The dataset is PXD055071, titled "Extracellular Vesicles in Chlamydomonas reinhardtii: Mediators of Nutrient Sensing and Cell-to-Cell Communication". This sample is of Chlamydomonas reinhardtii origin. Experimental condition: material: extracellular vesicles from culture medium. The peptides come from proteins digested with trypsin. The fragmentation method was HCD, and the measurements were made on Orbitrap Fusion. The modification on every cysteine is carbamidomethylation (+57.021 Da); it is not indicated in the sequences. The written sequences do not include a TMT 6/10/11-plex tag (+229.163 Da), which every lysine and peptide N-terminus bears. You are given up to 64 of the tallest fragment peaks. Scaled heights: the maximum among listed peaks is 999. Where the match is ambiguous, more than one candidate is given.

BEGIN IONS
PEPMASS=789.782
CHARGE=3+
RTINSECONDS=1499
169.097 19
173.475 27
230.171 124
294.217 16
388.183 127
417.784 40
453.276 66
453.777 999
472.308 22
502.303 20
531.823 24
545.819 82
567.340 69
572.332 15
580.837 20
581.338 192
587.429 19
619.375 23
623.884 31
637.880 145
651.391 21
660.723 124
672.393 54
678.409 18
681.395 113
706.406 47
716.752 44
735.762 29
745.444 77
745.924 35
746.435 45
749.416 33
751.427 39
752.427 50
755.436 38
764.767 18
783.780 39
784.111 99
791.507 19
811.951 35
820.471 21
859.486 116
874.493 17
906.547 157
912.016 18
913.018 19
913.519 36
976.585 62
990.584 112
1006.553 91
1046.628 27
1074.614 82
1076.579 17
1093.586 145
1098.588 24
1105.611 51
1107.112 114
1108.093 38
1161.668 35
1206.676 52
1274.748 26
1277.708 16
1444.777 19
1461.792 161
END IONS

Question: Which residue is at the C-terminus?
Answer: The residue is glycine (G).

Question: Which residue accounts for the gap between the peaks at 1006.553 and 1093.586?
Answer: A gap of 87.033 fits serine (S), residue mass 87.032.

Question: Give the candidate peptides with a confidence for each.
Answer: KFGDPSALSFNKPAGSG [confident, 99%]

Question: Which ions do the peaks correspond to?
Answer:
453.78	b4^2
581.34	b7^2
1461.79	y13
906.55	b4
637.88	b8^2
1093.59	y9
388.18	y5
230.17	cleaved tag
859.49	y7
681.40	b9^2
990.58	b12^2
784.11	precursor-NH3^3
1006.55	y8
545.82	b6^2
745.44	y6
672.39	b9-H2O^2
1206.68	y10
706.41	internal SFNK
783.78	precursor-H2O^3
1161.67	b7
745.92	b10-H2O^2
811.95	b11^2
1274.75	b8
619.38	internal FNK
472.31	internal NK
502.30	b5^2
587.43	b1
1444.78	y13-NH3
169.10	internal PA
1277.71	y11
294.22	b1^2
572.33	b7-H2O^2

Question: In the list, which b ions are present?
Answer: b1, b4, b5, b6, b7, b8, b9, b11 and b12.

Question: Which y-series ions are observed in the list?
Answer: y5, y6, y7, y8, y9, y10, y11 and y13.

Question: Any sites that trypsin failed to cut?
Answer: 1 left uncut: after K1.